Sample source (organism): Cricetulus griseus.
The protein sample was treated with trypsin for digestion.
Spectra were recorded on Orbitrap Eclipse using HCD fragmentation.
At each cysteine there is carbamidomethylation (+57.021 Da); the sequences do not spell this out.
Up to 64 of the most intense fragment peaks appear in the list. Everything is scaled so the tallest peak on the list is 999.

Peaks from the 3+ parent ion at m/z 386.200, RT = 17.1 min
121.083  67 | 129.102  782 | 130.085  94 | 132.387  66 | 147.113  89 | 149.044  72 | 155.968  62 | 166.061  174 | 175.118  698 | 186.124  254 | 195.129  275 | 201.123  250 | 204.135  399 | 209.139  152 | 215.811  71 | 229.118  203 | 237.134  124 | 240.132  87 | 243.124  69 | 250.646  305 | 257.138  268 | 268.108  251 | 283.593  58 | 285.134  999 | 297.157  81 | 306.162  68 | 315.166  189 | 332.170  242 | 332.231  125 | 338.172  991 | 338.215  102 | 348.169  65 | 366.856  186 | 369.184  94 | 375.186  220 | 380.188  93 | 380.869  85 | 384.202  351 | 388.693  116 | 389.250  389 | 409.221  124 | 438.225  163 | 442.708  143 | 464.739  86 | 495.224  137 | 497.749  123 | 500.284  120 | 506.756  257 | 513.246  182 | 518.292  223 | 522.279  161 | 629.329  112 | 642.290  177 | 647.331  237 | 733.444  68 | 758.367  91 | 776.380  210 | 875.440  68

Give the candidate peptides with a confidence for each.
DLLGEEDIPR 98%

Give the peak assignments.
m/z 175.12: y(1)
m/z 201.12: a(2)
m/z 229.12: b(2)
m/z 250.65: y(4)++
m/z 306.16: y(5)-H2O++
m/z 315.17: y(5)++
m/z 464.74: y(8)++
m/z 500.28: y(4)
m/z 629.33: y(5)
m/z 758.37: y(6)
Probable second peptide in the scan: FHVEEEGKGK (3+, m/z 387.20): y(1) 147.11, y(2) 204.14, b(2) 285.13, y(3) 332.23, b(3) 384.20, y(4) 389.25, b(4) 513.25, y(5) 518.29, b(5) 642.29, y(6) 647.33, y(7) 776.38, y(8) 875.44